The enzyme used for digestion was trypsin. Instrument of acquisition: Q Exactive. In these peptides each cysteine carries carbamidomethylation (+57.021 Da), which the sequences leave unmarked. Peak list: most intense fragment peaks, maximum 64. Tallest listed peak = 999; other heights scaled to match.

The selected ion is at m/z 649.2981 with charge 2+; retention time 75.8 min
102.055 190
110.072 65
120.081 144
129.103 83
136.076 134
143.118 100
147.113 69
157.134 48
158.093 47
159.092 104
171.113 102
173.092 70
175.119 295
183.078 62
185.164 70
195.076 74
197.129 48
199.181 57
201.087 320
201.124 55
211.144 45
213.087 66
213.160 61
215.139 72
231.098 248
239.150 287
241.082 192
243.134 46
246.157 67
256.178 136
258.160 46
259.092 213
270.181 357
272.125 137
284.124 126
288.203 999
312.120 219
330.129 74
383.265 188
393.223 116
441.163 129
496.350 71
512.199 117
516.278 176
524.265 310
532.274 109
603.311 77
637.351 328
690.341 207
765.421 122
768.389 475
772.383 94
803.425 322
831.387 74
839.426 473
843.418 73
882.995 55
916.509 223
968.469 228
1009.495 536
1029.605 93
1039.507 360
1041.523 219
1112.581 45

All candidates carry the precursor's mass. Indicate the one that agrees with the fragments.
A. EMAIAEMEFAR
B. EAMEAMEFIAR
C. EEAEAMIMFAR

Pick C, EEAEAMIMFAR. Match counts for b and y ions: 3 for A, 3 for B and 11 for C.

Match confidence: 0.99
Peak assignments:
| m/z | ion |
|---|---|
| 175.119 | y1 |
| 246.157 | y2 |
| 393.223 | y3 |
| 524.265 | y4 |
| 637.351 | y5 |
| 768.389 | y6 |
| 839.426 | y7 |
| 968.469 | y8 |
| 1039.507 | y9 |
| 259.092 | b2 |
| 330.129 | b3 |
| 158.093 | y1-NH3 |
| 241.082 | b2-H2O |
| 312.120 | b3-H2O |
| 441.163 | b4-H2O |
| 512.199 | b5-H2O |
| 102.055 | a1 |
| 231.098 | a2 |
| 272.125 | internal-AEA |
| 120.081 | imm F |
Probable second peptide in the scan: GIVLILSSPSGAGK [z=2] - y1 147.113, b2 171.113, b3 270.181, b4 383.265, b5 496.350, y6 516.278, y7 603.311, y8 690.341, y9 803.425, y10 916.509